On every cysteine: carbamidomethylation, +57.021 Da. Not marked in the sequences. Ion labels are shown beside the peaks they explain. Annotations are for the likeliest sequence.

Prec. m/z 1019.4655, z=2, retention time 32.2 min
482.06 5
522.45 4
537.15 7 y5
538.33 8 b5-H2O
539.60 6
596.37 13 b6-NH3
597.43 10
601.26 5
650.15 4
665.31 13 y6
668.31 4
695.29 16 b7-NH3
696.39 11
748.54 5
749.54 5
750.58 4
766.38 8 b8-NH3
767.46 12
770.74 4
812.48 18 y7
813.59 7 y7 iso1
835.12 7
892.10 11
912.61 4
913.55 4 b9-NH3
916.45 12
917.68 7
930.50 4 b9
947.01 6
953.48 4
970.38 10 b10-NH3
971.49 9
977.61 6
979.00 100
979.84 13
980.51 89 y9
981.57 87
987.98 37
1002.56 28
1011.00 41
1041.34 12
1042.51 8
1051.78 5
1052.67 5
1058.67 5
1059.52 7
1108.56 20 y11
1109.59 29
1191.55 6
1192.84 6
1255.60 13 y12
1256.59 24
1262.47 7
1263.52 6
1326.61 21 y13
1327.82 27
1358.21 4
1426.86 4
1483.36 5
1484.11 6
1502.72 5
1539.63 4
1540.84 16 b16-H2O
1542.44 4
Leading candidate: QQNQGGVAM[+15.9949]GAPAFQGGM[+15.9949]TR
Match confidence: 90%
Modifications: oxidation on M9 and oxidation on M18
Formula: C82H132N28O29S2
Monoisotopic mass: 2036.9156 Da
Bonds covered: 7 of 19
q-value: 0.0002
Measured neutral mass: 2036.916 Da
Stretches of unproven order: Q1-V7, G10-A11, P12-A13, G16-R20

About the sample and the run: The sample was obtained from Arabidopsis thaliana. Sample details: material: plasma membrane fraction, GFP-trap co-immunoprecipitate. Digestion of the proteins employed trypsin. The instrument in this experiment was LTQ Orbitrap Elite; ions were fragmented by CID. Fragments were measured at unit resolution, so match them within 0.5 m/z.